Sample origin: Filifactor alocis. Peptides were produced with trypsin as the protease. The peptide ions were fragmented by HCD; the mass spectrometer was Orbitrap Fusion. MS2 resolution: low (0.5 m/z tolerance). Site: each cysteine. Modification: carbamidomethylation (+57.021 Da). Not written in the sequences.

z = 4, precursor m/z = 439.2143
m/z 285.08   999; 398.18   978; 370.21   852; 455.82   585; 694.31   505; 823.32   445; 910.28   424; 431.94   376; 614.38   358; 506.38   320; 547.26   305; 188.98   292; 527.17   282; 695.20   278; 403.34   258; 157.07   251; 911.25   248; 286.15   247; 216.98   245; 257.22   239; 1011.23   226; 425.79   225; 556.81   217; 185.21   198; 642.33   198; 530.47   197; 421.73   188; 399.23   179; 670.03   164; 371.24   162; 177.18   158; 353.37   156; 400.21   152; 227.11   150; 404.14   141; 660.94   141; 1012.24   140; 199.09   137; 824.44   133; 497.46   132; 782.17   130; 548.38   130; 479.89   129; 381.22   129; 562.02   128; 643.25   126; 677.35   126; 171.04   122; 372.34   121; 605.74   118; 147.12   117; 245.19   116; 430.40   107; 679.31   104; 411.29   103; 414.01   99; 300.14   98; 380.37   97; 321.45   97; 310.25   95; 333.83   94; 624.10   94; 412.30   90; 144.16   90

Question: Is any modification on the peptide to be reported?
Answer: The answer is no.

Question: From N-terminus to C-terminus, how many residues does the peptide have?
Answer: Residues: 14.

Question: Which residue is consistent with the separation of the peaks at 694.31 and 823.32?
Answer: Gap 129.01: glutamate (E), residue mass 129.04.

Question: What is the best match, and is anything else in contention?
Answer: RQIEDTTSEFDREK, firm

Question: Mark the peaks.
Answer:
m/z 285.08: b2
m/z 398.18: b3
m/z 370.21: a3
m/z 455.82: y7++
m/z 694.31: y5
m/z 823.32: y6
m/z 910.28: y7
m/z 431.94: y3
m/z 614.38: y10++
m/z 506.38: y8++
m/z 547.26: y4
m/z 527.17: b4
m/z 695.20: y5 isotope
m/z 911.25: y7 isotope
m/z 1011.23: y8
m/z 556.81: y9++
m/z 642.33: b5
m/z 399.23: b3 isotope
m/z 1012.24: y8 isotope
m/z 824.44: y6 isotope
m/z 548.38: y4 isotope
m/z 381.22: b3-NH3
m/z 147.12: y1

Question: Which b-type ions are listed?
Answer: b2, b3, b4 and b5.

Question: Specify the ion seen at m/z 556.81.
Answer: That's y9++ at m/z 556.81, in other words the last 9 residues (TTSEFDREK), charge 2+.

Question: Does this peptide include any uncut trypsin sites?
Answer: 2, on the C-terminal side of R1 and R12.

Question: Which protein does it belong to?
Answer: Chaperonin GroEL (groEL, D6GT67), residues 349 to 362.